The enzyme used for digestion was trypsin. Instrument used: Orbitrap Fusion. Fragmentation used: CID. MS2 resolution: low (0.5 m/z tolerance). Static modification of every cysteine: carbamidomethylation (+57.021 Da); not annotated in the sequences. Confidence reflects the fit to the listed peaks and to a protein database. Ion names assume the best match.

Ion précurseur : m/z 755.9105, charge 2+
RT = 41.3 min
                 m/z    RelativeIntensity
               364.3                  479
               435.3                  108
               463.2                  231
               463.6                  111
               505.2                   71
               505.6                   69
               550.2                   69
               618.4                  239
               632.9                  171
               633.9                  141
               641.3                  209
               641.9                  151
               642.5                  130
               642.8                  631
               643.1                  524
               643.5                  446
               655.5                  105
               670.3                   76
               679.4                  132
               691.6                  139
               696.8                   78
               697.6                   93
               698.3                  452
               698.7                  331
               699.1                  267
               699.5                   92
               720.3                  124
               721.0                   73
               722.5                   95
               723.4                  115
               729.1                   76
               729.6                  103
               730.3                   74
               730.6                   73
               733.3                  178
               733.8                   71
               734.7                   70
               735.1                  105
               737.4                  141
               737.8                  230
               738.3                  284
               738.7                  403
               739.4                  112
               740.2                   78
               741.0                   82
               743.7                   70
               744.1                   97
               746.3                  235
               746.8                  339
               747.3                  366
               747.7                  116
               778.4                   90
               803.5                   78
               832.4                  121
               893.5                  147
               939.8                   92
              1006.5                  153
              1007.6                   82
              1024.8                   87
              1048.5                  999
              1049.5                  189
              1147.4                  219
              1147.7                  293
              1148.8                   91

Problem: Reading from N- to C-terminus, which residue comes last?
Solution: K, lysine.

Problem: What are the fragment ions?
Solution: 505.2 y4, 618.4 y5 +I, 733.3 y6 +D, 832.4 y7 +V, 1048.5 y9 +SE, 1147.7 y10 +V, 642.8 y11++ +H, 364.3 b3 +LLH, 463.2 b4 +V, 550.2 b5 +S, 679.4 b6 +E, 778.4 b7 +V, 893.5 b8 +D, 1006.5 b9 +I, 435.3 a4, 747.3 precursor-H2O++, 1007.6 b9 iso1, 1049.5 y9 iso1, 1148.8 y10 iso1

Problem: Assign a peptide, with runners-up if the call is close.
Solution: LLHVSEVDIQETK (confidence 0.99)

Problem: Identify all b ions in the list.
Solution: b3, b4, b5, b6, b7, b8 and b9.

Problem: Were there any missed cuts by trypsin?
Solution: It has none.